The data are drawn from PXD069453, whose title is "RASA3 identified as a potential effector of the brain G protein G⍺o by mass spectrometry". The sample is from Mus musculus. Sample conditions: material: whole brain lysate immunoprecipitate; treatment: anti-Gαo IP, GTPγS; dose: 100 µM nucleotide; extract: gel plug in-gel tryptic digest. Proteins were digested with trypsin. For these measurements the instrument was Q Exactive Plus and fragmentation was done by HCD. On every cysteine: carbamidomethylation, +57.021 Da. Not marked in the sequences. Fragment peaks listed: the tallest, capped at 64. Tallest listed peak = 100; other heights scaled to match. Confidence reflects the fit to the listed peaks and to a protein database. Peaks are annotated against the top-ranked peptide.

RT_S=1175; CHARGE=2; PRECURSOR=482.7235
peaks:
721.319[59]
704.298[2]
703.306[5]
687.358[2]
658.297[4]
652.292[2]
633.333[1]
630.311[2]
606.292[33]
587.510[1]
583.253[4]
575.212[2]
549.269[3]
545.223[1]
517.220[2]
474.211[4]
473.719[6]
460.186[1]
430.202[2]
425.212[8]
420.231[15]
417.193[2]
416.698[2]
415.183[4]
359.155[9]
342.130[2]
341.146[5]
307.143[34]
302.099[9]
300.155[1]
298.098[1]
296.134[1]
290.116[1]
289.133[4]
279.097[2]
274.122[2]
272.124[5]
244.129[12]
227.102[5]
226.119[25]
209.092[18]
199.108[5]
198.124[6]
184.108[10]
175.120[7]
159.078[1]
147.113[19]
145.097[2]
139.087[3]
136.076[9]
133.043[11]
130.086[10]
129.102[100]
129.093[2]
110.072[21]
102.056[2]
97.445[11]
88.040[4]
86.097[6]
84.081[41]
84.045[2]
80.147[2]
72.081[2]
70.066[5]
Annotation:
84.045: imm(E-H2O)
84.081: imm(K-NH3)
86.097: imm(L/I)
88.040: a1+
102.056: imm(E)
129.102: y1-H2O+
130.086: y1-NH3+
133.043: imm(C(cam))
147.113: y1+
226.119: b2-H2O+
227.102: b2-NH3+
244.129: b2+
274.122: internal-LC
289.133: y2-H2O+
290.116: y2-NH3+
300.155: internal-GEL
302.099: internal-DGE
307.143: y2+
341.146: b3-H2O+
342.130: b3-NH3+
359.155: b3+
415.183: internal-DGEL
416.698: y7-NH3++
420.231: y3+
425.212: y7++
460.186: internal-GELC
473.719: prec-H2O++
474.211: prec-NH3++
545.223: b5+
549.269: y4+
606.292: y5+
630.311: a6+
658.297: b6+
703.306: y6-H2O+
704.298: y6-NH3+
721.319: y6+
Best hit: DKDGELCK (prob. 99%)
Formula: C38H65N11O16S; Matched intensity: 78%; Bonds covered: 7 of 7; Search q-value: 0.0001